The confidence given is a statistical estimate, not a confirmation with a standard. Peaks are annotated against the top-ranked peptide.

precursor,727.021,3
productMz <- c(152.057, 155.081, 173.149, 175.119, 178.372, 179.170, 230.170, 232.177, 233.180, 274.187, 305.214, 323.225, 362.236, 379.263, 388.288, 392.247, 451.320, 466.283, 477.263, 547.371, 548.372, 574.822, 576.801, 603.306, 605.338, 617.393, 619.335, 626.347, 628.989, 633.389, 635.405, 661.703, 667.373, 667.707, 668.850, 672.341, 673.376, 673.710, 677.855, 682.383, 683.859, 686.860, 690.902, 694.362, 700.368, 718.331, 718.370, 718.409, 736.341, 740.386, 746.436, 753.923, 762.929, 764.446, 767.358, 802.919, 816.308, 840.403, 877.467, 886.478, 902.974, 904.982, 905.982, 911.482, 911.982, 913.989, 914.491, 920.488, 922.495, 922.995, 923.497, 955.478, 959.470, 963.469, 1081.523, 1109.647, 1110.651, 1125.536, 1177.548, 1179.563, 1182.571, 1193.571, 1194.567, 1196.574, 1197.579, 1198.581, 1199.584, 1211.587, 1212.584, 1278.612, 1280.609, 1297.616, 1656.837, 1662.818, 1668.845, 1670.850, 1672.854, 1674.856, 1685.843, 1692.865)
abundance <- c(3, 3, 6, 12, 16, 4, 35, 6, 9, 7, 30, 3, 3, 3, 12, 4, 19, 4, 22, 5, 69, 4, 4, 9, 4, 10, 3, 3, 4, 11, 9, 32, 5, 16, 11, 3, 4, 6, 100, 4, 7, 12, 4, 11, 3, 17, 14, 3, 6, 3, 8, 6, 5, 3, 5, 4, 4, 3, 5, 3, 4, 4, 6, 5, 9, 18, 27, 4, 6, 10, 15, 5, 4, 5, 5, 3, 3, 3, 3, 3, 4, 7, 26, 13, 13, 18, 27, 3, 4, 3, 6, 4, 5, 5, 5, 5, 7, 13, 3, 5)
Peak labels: y(1) +K[+304.2071] = 451.320 | y(2) +P = 548.372 | y(6)++ = 682.383 | b(1) +[+304.2071]-G = 362.236 | b(2) +D = 477.263 | b(5) +GS[+79.9663]D = 816.308 | y(3)-H3PO4 = 617.393 | y(4)-H3PO4 = 746.436 | y(6)-H3PO4++ = 633.389 | y(6)-H2O++ = 673.376 | y(7)-H3PO4++ = 690.902 | y(9)-H3PO4++ = 802.919 | b(4)-H3PO4 = 603.306 | b(5)-H3PO4 = 718.331 | b(7)-H3PO4++ = 619.335 | b(8)-H3PO4++ = 683.859 | b(9)-H3PO4++ = 767.358 | precursor-H3PO4+++ = 694.362 | whole tag = 305.214
Match: [+304.2071]-GDGS[+79.9663]DSK[+304.2071]ES[+79.9663]PK[+304.2071]
Probability correct: 0.60
Competing matches: [+304.2071]-GDGS[+79.9663]DS[+79.9663]K[+304.2071]ESPK[+304.2071] [0.35]
Protein match: La-related protein 1 (Larp1, Q6ZQ58); Residues: 185-195; Taxon: Mus musculus

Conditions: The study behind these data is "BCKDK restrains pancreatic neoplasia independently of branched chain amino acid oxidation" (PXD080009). Material from Mus musculus was analysed. The sample: material: pancreas tissue; extract: phosphopeptide enrichment (Fe-NTA). Proteolytic enzyme: trypsin. The spectra come from Orbitrap Fusion Lumos, and fragmentation was by HCD.